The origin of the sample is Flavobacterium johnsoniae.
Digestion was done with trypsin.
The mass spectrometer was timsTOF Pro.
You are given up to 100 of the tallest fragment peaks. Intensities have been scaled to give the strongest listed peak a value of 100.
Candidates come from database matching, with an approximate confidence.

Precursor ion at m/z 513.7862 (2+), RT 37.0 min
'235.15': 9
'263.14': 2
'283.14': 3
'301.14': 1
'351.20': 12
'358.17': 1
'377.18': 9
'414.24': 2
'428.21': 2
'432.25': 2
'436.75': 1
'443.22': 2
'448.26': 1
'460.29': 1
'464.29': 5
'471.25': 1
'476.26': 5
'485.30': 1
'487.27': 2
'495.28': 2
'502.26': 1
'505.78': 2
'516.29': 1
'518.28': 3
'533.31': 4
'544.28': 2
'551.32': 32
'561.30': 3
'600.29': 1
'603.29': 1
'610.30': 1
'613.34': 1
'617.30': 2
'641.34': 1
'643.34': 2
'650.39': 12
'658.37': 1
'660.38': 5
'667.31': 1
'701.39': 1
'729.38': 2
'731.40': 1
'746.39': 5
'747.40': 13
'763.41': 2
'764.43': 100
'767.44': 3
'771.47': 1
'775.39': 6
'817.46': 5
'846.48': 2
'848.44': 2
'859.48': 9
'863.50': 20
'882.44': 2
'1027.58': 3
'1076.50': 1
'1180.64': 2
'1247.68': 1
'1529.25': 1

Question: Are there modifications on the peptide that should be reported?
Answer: No, there is none to report.

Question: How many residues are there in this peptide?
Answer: 9 residues long.

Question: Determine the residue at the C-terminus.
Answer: Residue: lysine (K).

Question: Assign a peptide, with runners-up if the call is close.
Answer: YVNVSLFGK
Estimated confidence: secure, 99%

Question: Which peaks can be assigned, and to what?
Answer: y3 +FGK 351.20, y4 +L 464.29, y5 +S 551.32, y6 +V 650.39, y7 +N 764.43, y8 +V 863.50, y8(2+) 432.25, b2 +YV 263.14, b3 +N 377.18, b4 +V 476.26, y5-18 533.31, y7-17 747.40, y8-17 846.48, b6-18 658.37, a2 235.15, a4 448.26, internal NVSL 414.24

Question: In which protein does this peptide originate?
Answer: Phospholipid/cholesterol/gamma-HCH transport system substrate-binding protein (SAMN05444388_10254, A0A1M5IDS1), residues 295 to 303 (shared; other genes: 1).

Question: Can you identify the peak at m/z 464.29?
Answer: The ion y4 gives the peak at m/z 464.29; it corresponds to the last 4 residues (LFGK), charge 1+.

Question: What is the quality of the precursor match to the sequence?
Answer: Computed m/z 513.7846, giving +3.2 ppm error.

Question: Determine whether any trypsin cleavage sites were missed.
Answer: Zero.